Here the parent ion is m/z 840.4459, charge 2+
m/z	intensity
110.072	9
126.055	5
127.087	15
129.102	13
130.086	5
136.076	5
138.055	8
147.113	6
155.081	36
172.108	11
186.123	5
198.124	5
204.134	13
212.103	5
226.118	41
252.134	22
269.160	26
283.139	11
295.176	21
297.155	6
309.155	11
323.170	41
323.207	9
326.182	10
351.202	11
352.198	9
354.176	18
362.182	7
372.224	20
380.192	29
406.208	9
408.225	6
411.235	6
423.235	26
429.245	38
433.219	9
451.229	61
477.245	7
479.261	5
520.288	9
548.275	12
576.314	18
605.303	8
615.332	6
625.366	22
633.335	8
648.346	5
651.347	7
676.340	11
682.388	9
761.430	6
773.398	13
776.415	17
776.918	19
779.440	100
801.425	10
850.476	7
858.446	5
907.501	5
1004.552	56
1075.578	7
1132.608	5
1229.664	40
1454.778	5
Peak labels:
y9 779.440
b6 451.229
y12 1004.552
b3 226.118
b4 323.170
y15 1229.664
y5 429.245
GP internal 155.081
b5 380.192
a6 423.235
y7 625.366
GPP internal 252.134
a4 295.176
y4 372.224
y19^2 M+1 776.918
y19^2 776.415
GP-CO internal 127.087
y1-H2O 129.102
b10 773.398
y2 204.134
GPPG internal 309.155
GAPG internal 283.139
b9 676.340
PGPV internal 351.202
b6-H2O 433.219
a5 352.198
y8 682.388
b8 605.303
y13 1075.578
PPGAPG internal 477.245
y10 850.476
b5-H2O 362.182
y1 147.113
y15^2 615.332
APGA internal 297.155
PGPVG internal 408.225
a3 198.124
PVGPAG internal 479.261
y11 907.501
a9 648.346
y18 1454.778
y14 1132.608
y2-H2O 186.123
y1-NH3 130.086
Likeliest peptide: AGPPGAPGAPGAPGPVGPAGK
P(correct): 99%
Close rivals: none
Elemental formula: C75H118N22O22
Calculated mass: 1678.8791 Da
Backbone bonds with an ion: 17 of 20
Protein match: Collagen alpha-1(I) chain (COL1A1, P02452)
Position in protein: 1042-1062
Taxon: Homo sapiens
Residues the ladder does not order: A1-G2, P15-V16, P18-A19

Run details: Species sampled: Homo sapiens. The sample: strain: normal human dermal fibroblasts (primary); material: cell culture supernatant (secreted proteins); treatment: untreated control; method: label-free DDA, Q Exactive. Fragmentation was carried out by HCD.